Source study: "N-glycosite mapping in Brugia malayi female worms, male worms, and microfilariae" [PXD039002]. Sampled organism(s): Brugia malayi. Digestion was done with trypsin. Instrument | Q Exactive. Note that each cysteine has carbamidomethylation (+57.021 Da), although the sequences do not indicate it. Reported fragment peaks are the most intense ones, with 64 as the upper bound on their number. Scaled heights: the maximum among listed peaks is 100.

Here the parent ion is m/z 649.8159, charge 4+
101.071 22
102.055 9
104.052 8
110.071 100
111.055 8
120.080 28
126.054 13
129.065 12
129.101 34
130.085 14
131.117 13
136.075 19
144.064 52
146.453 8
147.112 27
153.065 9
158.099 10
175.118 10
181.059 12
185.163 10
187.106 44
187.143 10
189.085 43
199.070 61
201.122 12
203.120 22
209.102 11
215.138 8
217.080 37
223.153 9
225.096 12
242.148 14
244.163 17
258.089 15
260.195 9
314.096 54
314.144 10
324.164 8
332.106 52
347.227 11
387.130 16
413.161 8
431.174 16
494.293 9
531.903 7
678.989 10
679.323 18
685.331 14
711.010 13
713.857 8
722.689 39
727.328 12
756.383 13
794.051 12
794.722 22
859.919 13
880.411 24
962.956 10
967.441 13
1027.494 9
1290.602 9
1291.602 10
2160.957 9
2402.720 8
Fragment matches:
immonium H	110.071
b2-H2O	199.070
b3-H2O	314.096
b3	332.106
internal-SV	187.106
a2	189.085
y19³⁺	722.689
b2	217.080
y1-H2O	129.101
immonium F	120.080
y1	147.112
y7	880.411
immonium Q	101.071
internal-PCE	387.130
b4	431.174
internal-PC	258.089
y1-NH3	130.085
internal-IQ	242.148
y8	967.441
internal-IS	201.122
internal-HS	225.096
y21³⁺	794.051
internal-AH	209.102
y3	347.227
y17²⁺	962.956
internal-QNA	314.144
y11+i	1291.602
y11	1290.602
y4	494.293
immonium E	102.055
y2	260.195
internal-SVH	324.164
b4-H2O	413.161
ID: DTDVIQNAQAHISVHSPCEFSLK
Assignment confidence: almost certain
Runners-up: none in contention
Precursor mass error: -1.6 ppm; Share of listed intensity explained: 66%; Source protein: Vitellogenin domain-containing protein (Bm14109, A0A4E9FEZ1); Protein positions: 70-92; Measured neutral mass: 2595.234 Da